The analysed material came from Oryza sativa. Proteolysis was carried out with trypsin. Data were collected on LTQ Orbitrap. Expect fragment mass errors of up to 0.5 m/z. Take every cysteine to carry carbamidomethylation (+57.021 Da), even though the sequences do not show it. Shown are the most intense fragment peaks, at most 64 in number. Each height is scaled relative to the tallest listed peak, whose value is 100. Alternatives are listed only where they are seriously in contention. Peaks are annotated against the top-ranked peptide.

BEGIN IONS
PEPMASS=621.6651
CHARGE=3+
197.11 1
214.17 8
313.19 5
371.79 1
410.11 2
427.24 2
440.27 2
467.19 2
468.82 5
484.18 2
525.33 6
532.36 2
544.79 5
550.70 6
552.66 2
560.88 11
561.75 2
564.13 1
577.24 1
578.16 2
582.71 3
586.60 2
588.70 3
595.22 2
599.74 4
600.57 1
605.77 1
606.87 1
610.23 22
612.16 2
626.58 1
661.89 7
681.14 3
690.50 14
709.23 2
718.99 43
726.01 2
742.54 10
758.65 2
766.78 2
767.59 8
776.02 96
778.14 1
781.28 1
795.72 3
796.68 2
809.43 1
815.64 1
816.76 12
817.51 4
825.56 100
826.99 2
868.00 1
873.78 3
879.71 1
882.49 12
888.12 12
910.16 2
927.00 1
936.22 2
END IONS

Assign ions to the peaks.
ion	m/z
y8	742.54
y9(2+) +H	440.27
y10(2+) +G	468.82
y11(2+) +L	525.33
y12(2+) +A	560.88
y14(2+) +AM	661.89
y15(2+) +G	690.50
y16(2+) +G	718.99
y17(2+) +N	776.02
y18(2+) +V	825.56
y19(2+) +N	882.49
b2 +VN	214.17
b3 +V	313.19
b4 +N	427.24
b7 +GGA	612.16
b13(2+)	610.23
y18-H2O(2+)	816.76
b5-NH3	467.19
b7-NH3	595.22

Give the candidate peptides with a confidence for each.
VNVNGGAMALGHPLGATGAR, probability 99%